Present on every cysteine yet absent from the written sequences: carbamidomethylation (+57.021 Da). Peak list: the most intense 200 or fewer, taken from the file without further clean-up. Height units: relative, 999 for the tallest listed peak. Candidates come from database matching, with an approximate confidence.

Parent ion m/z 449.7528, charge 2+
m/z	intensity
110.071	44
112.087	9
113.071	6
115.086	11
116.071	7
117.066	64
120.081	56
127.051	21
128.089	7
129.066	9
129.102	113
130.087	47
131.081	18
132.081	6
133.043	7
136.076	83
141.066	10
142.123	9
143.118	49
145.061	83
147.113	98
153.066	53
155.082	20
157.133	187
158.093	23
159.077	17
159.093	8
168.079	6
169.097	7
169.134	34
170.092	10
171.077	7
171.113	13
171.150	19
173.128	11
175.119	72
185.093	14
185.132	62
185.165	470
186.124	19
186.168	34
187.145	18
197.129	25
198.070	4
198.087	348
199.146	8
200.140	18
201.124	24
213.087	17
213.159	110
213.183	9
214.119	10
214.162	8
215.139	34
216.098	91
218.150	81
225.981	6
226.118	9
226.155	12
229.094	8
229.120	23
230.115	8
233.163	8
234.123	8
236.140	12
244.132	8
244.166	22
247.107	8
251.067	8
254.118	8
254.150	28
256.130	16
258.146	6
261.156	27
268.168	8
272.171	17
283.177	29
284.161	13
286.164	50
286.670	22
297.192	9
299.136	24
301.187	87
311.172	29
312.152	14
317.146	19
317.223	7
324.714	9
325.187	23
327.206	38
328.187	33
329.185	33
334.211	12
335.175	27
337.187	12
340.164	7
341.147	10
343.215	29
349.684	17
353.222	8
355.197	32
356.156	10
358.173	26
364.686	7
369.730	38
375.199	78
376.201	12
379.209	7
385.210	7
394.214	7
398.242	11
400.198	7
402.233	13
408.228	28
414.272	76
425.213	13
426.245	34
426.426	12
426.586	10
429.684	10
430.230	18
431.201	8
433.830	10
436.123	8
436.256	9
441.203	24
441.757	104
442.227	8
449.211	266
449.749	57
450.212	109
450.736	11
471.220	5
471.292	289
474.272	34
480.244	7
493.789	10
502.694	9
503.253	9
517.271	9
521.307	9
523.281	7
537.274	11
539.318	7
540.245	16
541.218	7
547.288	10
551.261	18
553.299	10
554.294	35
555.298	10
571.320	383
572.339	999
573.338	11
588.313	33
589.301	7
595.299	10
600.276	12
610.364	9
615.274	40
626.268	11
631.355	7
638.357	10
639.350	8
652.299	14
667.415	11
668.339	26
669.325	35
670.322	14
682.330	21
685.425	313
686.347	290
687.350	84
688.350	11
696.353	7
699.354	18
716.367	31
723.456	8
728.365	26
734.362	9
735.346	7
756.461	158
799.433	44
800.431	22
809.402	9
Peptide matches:
1. VIDPVNNK - near certain
Mods: none
Monoisotopic mass: 897.4920 Da
Mass error: -1.0 ppm
Explained intensity: 28%
Backbone bonds with an ion: 7 of 7
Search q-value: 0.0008
Precursor neutral mass: 897.491 Da
Termini: one end was not made by the enzyme
Assigned peaks:
a2 185.165
y5 571.320
y6 686.347
y1-H2O 129.102
b2 213.159
y1 147.113
y6 isotope 687.350
y3 375.199
y5++ 286.164
y1-NH3 130.087
y7 799.433
y5-NH3 554.294
y6-NH3 669.325
a2 isotope 186.168
y4 474.272
b3 328.187
internal-PVN 311.172
y2 261.156
y3-NH3 358.173
y6-H2O 668.339
y7 isotope 800.431
internal-PVNN 425.213
y3 isotope 376.201
y6 2nd isotope 688.350
b6 638.357
y5-NH3 isotope 555.298
y2-NH3 244.132
b2 isotope 214.162

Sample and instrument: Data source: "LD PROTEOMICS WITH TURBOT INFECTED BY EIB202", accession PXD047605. Derived from Scophthalmus maximus. The sample: material: liver lipid droplets; time: 48 hours post-injection; treatment: PBS injection (control). The peptides come from proteins digested with trypsin. Note that the data were acquired on Q Exactive HF with HCD fragmentation.